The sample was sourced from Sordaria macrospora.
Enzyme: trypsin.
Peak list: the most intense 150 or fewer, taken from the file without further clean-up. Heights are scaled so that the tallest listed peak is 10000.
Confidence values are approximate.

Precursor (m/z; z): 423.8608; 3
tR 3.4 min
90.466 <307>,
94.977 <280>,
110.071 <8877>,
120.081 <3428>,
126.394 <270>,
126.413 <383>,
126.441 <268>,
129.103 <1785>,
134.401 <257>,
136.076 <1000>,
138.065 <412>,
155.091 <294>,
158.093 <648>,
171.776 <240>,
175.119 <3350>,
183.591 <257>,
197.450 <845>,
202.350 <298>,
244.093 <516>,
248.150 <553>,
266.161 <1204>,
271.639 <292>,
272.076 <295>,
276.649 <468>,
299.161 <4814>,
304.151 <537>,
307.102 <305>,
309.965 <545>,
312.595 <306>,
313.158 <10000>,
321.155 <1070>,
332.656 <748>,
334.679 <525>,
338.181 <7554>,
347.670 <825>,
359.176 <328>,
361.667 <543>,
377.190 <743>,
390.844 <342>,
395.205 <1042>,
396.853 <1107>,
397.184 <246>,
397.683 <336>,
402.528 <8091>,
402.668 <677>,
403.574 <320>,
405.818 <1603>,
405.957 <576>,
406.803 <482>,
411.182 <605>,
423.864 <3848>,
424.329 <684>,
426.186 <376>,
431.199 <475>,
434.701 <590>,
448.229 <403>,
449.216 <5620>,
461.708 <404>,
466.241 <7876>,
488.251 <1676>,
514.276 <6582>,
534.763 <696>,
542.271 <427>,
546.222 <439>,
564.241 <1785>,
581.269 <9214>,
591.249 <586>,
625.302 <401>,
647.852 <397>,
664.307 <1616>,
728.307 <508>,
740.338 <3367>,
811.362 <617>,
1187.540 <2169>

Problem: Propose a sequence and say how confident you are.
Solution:
1. HKEFM[Oxidation]DQYR, secure

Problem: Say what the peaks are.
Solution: [(110.071, "H immonium"), (120.081, "F immonium"), (136.076, "Y immonium"), (158.093, "y1-NH3"), (175.119, "y1"), (244.093, "int DQ"), (248.150, "b2-H2O"), (266.161, "b2"), (271.639, "b4^2"), (321.155, "y2-NH3"), (338.181, "y2"), (377.190, "b3-H2O"), (395.205, "b3"), (402.528, "parent-CH4SO^3"), (402.668, "b6^2"), (423.864, "parent^3"), (448.229, "y3-H2O"), (449.216, "y3-NH3"), (466.241, "y3"), (514.276, "a4"), (542.271, "b4"), (564.241, "y4-NH3"), (581.269, "y4"), (664.307, "y5-CH4SO"), (728.307, "y5"), (740.338, "b6-CH4SO")]

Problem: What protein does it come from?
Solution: Glutamate pyruvate transaminase (SMACR_06144, A0A8S8ZJI5), residues 478 to 486.

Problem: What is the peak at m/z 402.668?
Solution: m/z 402.668 represents b6^2, namely the first 6 residues (HKEFMD), charge 2+.